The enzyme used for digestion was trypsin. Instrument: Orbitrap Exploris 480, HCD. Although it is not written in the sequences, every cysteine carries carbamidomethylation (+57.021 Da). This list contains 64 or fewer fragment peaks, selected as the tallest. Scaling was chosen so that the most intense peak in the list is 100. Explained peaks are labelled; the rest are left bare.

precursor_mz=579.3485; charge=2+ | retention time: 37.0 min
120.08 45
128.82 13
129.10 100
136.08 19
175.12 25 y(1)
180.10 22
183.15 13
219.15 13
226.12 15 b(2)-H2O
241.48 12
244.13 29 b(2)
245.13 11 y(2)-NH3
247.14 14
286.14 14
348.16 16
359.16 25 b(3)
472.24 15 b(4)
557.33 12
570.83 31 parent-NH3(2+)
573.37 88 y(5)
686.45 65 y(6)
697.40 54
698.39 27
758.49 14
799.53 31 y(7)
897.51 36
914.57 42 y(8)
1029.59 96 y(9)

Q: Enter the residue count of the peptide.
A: Number of residues: 10.

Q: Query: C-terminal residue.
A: R (arginine).

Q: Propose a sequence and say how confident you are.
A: KDDLIVVISR, confident

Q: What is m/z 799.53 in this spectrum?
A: m/z 799.53 represents y(7), namely the last 7 residues (LIVVISR), charge 1+.